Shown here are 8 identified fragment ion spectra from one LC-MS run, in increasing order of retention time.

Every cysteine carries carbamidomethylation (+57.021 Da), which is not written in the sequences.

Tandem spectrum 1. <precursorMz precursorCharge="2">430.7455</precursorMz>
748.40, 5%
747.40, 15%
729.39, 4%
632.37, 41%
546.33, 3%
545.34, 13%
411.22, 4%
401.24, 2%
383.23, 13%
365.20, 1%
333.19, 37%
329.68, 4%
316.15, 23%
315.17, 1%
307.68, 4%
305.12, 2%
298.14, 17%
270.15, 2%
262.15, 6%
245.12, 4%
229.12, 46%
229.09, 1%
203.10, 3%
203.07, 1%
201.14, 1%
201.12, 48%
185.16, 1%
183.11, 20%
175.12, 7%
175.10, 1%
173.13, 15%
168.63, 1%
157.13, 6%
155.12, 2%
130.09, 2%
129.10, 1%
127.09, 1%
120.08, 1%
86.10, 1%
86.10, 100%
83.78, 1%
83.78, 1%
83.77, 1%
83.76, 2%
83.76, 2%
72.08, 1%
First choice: LDSLVASR
Confidence: 99%
Modified residues: none; Theoretical neutral mass: 859.4763 Da; Error: +0.1 ppm; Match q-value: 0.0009; Neutral mass: 859.476 Da
What each peak is:
m/z 86.10: imm(L/I)
m/z 201.12: a2
m/z 229.12: b2
m/z 632.37: y6
m/z 333.19: y3
m/z 316.15: b3
m/z 298.14: b3-H2O
m/z 747.40: y7
m/z 545.34: y5
m/z 175.12: y1
m/z 262.15: y2
m/z 729.39: y7-H2O
m/z 307.68: y6-H2O²⁺
m/z 245.12: y2-NH3
m/z 411.22: b4-H2O
m/z 203.07: int(DS)
m/z 72.08: imm(V)

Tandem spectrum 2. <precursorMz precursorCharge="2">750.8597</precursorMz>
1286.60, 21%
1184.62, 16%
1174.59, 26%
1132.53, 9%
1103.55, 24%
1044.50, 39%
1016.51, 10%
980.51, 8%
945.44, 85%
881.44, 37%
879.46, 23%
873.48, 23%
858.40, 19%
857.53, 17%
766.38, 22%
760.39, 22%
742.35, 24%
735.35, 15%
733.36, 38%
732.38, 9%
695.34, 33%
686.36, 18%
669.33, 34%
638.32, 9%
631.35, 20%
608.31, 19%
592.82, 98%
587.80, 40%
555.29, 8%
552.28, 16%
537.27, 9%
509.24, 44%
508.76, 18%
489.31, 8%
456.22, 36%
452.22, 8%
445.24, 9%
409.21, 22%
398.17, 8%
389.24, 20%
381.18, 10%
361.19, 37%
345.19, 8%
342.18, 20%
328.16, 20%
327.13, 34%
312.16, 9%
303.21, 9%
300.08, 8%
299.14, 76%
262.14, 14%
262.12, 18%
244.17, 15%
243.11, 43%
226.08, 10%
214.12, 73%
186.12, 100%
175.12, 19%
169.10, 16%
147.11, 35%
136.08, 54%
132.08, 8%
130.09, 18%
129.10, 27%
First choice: YYASHIQTQFDK
Confidence: 99%
Modified residues: none; Theoretical neutral mass: 1499.7045 Da; Error: +0.2 ppm; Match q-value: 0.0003; Neutral mass: 1499.705 Da
What each peak is:
m/z 299.14: a2
m/z 136.08: imm(Y)
m/z 587.80: y10²⁺
m/z 147.11: y1
m/z 669.33: y11²⁺
m/z 327.13: b2
m/z 129.10: y1-H2O
m/z 1174.59: y10
m/z 742.35: prec-NH3²⁺
m/z 1103.55: y9
m/z 879.46: y7
m/z 766.38: y6
m/z 409.21: y3
m/z 508.76: y8²⁺
m/z 130.09: y1-NH3
m/z 552.28: y9²⁺
m/z 735.35: b6
m/z 262.14: y2
m/z 1016.51: y8
m/z 638.32: y5
m/z 537.27: y4
m/z 398.17: b3
Likely interfering peptide: DSDPDVIENVDRK (2+, m/z 751.36): y2 303.21, y5 631.35, y6 760.39, y7 873.48, y10 1184.62

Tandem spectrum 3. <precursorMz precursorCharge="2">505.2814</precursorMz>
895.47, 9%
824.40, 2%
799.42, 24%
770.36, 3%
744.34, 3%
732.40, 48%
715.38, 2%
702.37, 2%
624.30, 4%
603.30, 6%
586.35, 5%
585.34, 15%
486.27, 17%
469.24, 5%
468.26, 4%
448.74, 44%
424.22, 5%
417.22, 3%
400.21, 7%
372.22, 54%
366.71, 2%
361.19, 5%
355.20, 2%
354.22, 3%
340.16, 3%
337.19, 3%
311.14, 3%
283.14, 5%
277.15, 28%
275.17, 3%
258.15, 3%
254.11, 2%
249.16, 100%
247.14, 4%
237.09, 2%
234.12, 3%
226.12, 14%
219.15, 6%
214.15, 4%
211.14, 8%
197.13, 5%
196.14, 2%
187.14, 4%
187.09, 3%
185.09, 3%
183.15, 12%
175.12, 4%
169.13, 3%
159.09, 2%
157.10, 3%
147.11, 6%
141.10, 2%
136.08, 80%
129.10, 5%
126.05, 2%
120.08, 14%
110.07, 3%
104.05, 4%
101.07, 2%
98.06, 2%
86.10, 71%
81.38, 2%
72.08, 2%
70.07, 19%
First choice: LYFVNPQK as its M+1 isotope
Confidence: 90%
Modified residues: none; Theoretical neutral mass: 1007.5440 Da; Neutral mass: 1008.548 Da (M+1 peak)
What each peak is:
m/z 249.16: a2
m/z 136.08: imm(Y)
m/z 86.10: imm(L/I)
m/z 372.22: y3
m/z 732.40: y6
m/z 277.15: b2
m/z 70.07: imm(P)
m/z 486.27: y4
m/z 585.34: y5
m/z 120.08: imm(F)
m/z 226.12: int(PQ)
m/z 895.47: y7
m/z 147.11: y1
m/z 219.15: int(FV-CO)
m/z 283.14: int(YF-CO)
m/z 129.10: y1-H2O
m/z 361.19: int(FVN)
m/z 469.24: y4-NH3
m/z 424.22: b3
m/z 247.14: int(FV)
m/z 311.14: int(YF)
m/z 275.17: y2
m/z 340.16: int(NPQ)
m/z 258.15: y2-NH3
m/z 354.22: y3-H2O
m/z 72.08: imm(V)
m/z 355.20: y3-NH3
m/z 101.07: imm(Q)
m/z 366.71: y6²⁺
m/z 715.38: y6-NH3
Likely interfering peptide: IPPVWGANR (2+, m/z 505.28): y1 175.12, b2 211.14, y4 417.22, y5 603.30, y6 702.37, y7 799.42

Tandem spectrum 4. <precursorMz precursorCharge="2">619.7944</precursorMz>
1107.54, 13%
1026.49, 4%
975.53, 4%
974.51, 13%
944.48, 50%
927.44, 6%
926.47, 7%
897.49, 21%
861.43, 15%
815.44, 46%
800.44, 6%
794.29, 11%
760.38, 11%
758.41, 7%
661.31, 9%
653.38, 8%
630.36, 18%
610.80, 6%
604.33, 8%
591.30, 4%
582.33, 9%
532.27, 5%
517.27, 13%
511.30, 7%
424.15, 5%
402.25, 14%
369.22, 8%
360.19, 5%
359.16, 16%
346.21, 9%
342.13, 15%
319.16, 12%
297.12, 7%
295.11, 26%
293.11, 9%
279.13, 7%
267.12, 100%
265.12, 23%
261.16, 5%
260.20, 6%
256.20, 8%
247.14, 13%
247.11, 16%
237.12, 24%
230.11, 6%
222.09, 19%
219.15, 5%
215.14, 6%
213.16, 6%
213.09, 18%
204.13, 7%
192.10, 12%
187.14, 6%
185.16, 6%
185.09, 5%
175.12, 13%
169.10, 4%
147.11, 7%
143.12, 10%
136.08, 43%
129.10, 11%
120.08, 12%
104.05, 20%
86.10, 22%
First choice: MYEGQLDNLR
Confidence: 99%
Modified residues: none; Theoretical neutral mass: 1237.5761 Da; Error: -1.5 ppm; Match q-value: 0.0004; Neutral mass: 1237.574 Da
What each peak is:
m/z 267.12: a2
m/z 944.48: y8
m/z 815.44: y7
m/z 136.08: imm(Y)
m/z 295.11: b2
m/z 265.12: int(YE-CO)
m/z 86.10: imm(L/I)
m/z 104.05: imm(M)
m/z 630.36: y5
m/z 402.25: y3
m/z 517.27: y4
m/z 175.12: y1
m/z 1107.54: y9
m/z 293.11: int(YE)
m/z 926.47: y8-H2O
m/z 758.41: y6
m/z 424.15: b3

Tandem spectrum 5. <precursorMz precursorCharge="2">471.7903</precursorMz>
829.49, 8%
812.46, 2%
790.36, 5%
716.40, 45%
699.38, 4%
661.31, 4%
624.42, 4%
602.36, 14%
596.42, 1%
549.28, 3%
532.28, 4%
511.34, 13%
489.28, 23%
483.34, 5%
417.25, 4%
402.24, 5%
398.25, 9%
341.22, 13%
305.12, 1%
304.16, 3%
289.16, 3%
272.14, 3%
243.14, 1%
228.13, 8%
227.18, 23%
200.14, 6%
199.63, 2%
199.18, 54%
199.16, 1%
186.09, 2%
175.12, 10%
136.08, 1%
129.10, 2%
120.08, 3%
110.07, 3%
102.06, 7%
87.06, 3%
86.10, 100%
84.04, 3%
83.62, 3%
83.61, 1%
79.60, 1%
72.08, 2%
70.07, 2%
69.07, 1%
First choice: ILNLSINR
Confidence: 99%
Modified residues: none; Theoretical neutral mass: 941.5658 Da; Error: +0.2 ppm; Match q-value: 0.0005; Neutral mass: 941.566 Da
What each peak is:
m/z 86.10: imm(L/I)
m/z 199.18: a2
m/z 716.40: y6
m/z 489.28: y4
m/z 227.18: b2
m/z 602.36: y5
m/z 341.22: b3
m/z 175.12: y1
m/z 829.49: y7
m/z 228.13: int(LN)
m/z 200.14: int(LN-CO)
m/z 402.24: y3
m/z 699.38: y6-NH3
m/z 289.16: y2
m/z 272.14: y2-NH3
m/z 87.06: imm(N)
m/z 812.46: y7-NH3
Likely interfering peptide: RIQLLEEDLER (3+, m/z 471.93): y2 304.16, b3 398.25, y3 417.25, b4 511.34, y4 532.28, b5 624.42, y5 661.31, y6 790.36

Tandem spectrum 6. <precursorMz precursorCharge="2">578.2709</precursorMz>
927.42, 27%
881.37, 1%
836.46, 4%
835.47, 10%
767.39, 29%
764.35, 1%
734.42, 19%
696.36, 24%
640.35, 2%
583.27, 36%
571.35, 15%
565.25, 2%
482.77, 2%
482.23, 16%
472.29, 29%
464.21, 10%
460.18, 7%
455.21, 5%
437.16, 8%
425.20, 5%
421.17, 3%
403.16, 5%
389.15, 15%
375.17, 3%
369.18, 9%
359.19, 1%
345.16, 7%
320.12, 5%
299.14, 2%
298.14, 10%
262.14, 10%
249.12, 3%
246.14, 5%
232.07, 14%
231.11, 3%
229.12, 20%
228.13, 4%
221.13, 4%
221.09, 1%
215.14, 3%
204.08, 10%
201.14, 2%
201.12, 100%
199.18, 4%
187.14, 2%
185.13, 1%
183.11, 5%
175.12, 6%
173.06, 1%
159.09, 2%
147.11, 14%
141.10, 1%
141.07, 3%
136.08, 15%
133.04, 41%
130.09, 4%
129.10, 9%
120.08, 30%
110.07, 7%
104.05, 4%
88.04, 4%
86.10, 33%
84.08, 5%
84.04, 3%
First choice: DLCAITGYDK
Confidence: 99%
Modified residues: only the fixed ones; Theoretical neutral mass: 1154.5278 Da; Error: -0.5 ppm; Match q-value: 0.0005; Neutral mass: 1154.527 Da
What each peak is:
m/z 201.12: a2
m/z 133.04: imm(C(cam))
m/z 583.27: y5
m/z 86.10: imm(L/I)
m/z 767.39: y7
m/z 927.42: y8
m/z 696.36: y6
m/z 229.12: b2
m/z 482.23: y4
m/z 389.15: b3
m/z 136.08: imm(Y)
m/z 147.11: y1
m/z 232.07: int(CA)
m/z 262.14: y2
m/z 204.08: int(CA-CO)
m/z 464.21: y8²⁺
m/z 129.10: y1-H2O
m/z 437.16: int(TGYD)
m/z 345.16: int(LCA)
m/z 460.18: b4
m/z 84.08: imm(K-NH3)
m/z 425.20: y3
m/z 455.21: y8-H2O²⁺
m/z 130.09: y1-NH3
m/z 88.04: a1
m/z 215.14: int(IT)
m/z 187.14: int(IT-CO)
m/z 185.13: int(AI)
m/z 221.09: int(GY)

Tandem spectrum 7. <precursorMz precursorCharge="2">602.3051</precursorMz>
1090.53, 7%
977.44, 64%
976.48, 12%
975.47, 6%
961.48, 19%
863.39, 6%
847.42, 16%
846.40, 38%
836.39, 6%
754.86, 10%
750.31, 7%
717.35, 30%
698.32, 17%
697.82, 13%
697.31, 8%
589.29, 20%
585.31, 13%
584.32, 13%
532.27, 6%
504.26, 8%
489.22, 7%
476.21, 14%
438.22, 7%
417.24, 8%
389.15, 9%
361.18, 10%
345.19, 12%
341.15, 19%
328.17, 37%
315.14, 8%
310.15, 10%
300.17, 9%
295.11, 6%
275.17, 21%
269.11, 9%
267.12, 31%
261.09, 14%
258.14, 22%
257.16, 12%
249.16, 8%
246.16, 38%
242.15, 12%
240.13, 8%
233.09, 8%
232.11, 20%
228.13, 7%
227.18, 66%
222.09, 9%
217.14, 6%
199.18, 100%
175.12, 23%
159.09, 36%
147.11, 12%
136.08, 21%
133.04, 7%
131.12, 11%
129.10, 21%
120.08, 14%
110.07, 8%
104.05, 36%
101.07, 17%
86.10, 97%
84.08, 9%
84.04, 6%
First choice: LLMEQIDDAR
Confidence: 99%
Modified residues: none; Theoretical neutral mass: 1202.5965 Da; Error: -0.7 ppm; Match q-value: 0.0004; Neutral mass: 1202.596 Da
What each peak is:
m/z 199.18: a2
m/z 86.10: imm(L/I)
m/z 227.18: b2
m/z 977.44: y8
m/z 246.16: y2
m/z 846.40: y7
m/z 104.05: imm(M)
m/z 717.35: y6
m/z 175.12: y1
m/z 589.29: y5
m/z 101.07: imm(Q)
m/z 476.21: y4
m/z 261.09: int(ME)
m/z 242.15: int(QI)
m/z 361.18: y3
m/z 389.15: int(MEQ)
m/z 233.09: int(ME-CO)
m/z 489.22: y8²⁺
m/z 84.04: imm(E-H2O)

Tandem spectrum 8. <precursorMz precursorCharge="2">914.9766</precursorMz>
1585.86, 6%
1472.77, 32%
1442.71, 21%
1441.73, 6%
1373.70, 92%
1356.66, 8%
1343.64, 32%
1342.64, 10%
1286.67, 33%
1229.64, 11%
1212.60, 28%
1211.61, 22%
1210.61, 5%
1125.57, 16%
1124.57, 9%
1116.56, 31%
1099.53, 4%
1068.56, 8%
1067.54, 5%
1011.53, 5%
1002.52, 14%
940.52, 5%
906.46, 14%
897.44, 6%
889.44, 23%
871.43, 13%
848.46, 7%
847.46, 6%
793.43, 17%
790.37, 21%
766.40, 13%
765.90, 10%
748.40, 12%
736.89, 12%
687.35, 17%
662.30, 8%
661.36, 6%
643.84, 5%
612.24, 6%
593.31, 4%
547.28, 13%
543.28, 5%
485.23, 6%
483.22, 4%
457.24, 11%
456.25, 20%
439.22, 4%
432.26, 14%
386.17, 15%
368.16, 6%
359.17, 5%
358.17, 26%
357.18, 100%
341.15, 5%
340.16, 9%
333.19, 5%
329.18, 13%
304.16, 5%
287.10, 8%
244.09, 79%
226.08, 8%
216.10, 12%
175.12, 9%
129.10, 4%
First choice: NELVSGLNLVQDDKER
Confidence: 99%
Modified residues: none; Theoretical neutral mass: 1827.9327 Da; Error: +3.3 ppm; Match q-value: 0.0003; Neutral mass: 1827.939 Da
What each peak is:
m/z 357.18: b3
m/z 1373.70: y12
m/z 244.09: b2
m/z 1286.67: y11
m/z 1472.77: y13
m/z 1116.56: y9
m/z 889.44: y7
m/z 790.37: y6
m/z 456.25: b4
m/z 793.43: y14²⁺
m/z 687.35: y12²⁺
m/z 432.26: y3
m/z 906.46: prec-NH3²⁺
m/z 1002.52: y8
m/z 547.28: y4
m/z 329.18: a3
m/z 871.43: y7-H2O
m/z 216.10: a2
m/z 736.89: y13²⁺
m/z 1229.64: y10
m/z 175.12: y1
m/z 1356.66: y12-NH3
m/z 226.08: b2-H2O
m/z 1585.86: y14
m/z 643.84: y11²⁺
m/z 543.28: b5
m/z 304.16: y2
m/z 1099.53: y9-NH3
m/z 439.22: b4-NH3

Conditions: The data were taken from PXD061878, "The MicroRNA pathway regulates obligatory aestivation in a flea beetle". The sample analysed here came from Psylliodes chrysocephalus. Recorded for this sample: material: whole body, adult females (pool of 4). Digestion protease: trypsin. Fragmentation by HCD; spectra measured on Q Exactive.